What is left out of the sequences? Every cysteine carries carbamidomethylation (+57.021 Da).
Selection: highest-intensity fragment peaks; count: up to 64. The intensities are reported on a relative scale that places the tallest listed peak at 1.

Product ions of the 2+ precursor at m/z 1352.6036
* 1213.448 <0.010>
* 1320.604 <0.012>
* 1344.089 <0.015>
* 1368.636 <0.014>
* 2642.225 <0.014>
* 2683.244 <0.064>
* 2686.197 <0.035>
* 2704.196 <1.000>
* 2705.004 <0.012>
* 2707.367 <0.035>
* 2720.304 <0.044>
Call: TMEDSQNLM[+15.9949]M[+15.9949]VAAEQAQFMANLAK [doubtful, 20%]; alternatively TM[+15.9949]EDSQNLMM[+15.9949]VAAEQAQFMANLAK [doubtful, 15%]; alternatively TM[+15.9949]EDSQNLM[+15.9949]MVAAEQAQFMANLAK [doubtful, 15%]; alternatively something unlisted [tentative, 50%]
Fragment ions for the first candidate: precursor = 2704.196; precursor-NH3++ = 1344.089; precursor-CH4SO++ = 1320.604; b10 = 1213.448

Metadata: The protease used was trypsin. Instrument of acquisition: timsTOF Pro.